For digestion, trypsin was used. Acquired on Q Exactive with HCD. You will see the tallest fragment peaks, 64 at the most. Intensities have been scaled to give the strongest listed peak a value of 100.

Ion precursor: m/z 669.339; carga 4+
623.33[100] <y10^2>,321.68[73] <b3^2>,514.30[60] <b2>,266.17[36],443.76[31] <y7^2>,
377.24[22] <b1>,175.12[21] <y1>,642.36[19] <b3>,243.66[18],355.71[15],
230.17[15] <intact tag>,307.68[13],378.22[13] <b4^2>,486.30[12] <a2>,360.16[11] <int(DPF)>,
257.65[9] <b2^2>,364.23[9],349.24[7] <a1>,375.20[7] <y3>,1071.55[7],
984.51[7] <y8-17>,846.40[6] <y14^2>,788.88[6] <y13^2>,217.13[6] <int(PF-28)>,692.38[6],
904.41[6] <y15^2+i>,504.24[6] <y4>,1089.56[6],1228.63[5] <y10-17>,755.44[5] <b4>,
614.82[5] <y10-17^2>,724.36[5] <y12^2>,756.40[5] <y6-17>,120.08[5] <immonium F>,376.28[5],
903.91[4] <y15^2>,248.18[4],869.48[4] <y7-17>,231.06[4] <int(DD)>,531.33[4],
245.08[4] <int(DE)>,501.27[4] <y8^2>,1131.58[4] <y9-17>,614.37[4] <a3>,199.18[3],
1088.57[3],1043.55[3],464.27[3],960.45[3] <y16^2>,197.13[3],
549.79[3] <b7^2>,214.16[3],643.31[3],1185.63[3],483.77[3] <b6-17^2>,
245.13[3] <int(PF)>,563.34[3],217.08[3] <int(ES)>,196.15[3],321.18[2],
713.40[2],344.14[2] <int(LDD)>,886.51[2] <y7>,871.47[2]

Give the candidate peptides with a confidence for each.
[TMT6plex]-FHQLLDDESDPFDILREAER [99%]

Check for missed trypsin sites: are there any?
Missed cleavage count: 1; located after R16.

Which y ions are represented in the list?
y1, y3, y4, y7, y8, y10, y12, y13, y14, y15 and y16.

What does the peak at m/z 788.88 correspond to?
m/z 788.88 is due to y13^2, that is, the last 13 residues (ESDPFDILREAER), charge 2+.

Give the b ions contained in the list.
b1, b2, b3, b4 and b7.